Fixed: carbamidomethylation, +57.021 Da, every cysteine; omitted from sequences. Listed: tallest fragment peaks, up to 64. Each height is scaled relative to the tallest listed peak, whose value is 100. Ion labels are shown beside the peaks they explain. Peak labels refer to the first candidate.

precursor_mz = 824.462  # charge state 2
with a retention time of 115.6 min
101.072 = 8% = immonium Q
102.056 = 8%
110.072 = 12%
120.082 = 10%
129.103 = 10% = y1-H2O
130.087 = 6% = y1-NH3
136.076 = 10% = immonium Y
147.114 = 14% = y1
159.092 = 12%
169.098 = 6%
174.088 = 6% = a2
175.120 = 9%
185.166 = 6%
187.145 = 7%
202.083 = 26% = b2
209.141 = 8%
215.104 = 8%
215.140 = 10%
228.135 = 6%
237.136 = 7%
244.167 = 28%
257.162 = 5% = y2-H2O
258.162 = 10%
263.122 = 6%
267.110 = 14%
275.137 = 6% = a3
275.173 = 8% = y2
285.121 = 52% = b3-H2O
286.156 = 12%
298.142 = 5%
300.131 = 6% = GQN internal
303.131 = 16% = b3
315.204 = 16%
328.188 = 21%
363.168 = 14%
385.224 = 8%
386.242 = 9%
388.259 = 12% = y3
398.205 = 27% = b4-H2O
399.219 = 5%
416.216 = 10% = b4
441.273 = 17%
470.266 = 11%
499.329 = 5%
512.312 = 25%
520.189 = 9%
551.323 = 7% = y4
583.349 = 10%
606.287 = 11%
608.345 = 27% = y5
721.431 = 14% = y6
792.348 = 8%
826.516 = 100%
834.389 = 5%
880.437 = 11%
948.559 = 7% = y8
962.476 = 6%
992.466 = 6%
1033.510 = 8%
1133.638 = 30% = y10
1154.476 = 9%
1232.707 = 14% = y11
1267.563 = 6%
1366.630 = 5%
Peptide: NSTLVGQNIIGYLQK (99%)
Modified residues: none; Formula: C73H122N20O23; Bond coverage: 11 of 14; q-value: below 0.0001; Protein: Coatomer subunit alpha (CAALFM_C301720CA, A0A1D8PJB0); Measured neutral mass: 1646.909 Da
Probably mixed in: TGWLDHGIPAEATESIADHMYR, charge 3, m/z 824.06; its peaks: y1 = 175.120; y4 = 606.287; y6 = 792.348; b8 = 880.437; y8 = 992.466

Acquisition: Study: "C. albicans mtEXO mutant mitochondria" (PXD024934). Sample species: Candida albicans. Cleavage enzyme: trypsin. The fragmentation method was HCD, and the measurements were made on LTQ Orbitrap Elite.